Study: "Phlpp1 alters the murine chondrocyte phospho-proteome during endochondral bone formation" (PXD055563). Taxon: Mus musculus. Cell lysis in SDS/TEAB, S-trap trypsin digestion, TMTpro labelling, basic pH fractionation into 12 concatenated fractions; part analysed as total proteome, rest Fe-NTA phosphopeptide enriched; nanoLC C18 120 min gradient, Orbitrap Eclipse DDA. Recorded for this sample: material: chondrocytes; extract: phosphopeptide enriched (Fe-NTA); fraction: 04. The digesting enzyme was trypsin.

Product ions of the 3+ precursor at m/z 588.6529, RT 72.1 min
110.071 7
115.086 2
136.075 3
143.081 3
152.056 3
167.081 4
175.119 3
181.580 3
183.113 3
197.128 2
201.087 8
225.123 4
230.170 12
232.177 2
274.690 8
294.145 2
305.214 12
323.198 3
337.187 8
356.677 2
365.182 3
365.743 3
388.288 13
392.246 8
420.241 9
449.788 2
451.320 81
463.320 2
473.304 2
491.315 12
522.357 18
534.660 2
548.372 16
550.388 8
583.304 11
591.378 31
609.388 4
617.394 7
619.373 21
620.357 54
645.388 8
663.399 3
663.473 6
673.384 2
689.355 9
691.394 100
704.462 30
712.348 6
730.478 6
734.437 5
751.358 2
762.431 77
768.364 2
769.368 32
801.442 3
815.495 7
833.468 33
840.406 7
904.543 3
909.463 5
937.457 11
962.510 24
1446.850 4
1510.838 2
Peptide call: (tmtpro)-SVEAAAELS(ph)AK(tmtpro) (confidence 99%)
Mods: a TMTpro tag on the N-terminus, phosphorylation on S9 and a TMTpro tag on K11
Precursor mass error: +0.3 ppm
Share of listed intensity explained: 66%
Bonds covered: 10 of 10
Protein: Parathymosin (Ptms, Q9D0J8)
Position in protein: 5-15
Taxon: Mus musculus
Stretches of unproven order: none
Fragment matches:
451.32: y1+ +K(tmtpro)
522.36: y2+ +A
689.36: y3+ +S(ph)
392.25: b1+ +(tmtpro)-S
491.32: b2+ +V
620.36: b3+ +E
691.39: b4+ +A
762.43: b5+ +A
833.47: b6+ +A
962.51: b7+ +E
591.38: y3-H3PO4+
704.46: y4-H3PO4+
904.54: y6-H3PO4+
473.30: b2-H2O+
673.38: b4-H2O+
463.32: a2+
663.40: a4+
734.44: a5+
115.09: AA-CO internal
143.08: AA internal
201.09: EA internal
305.21: tag ion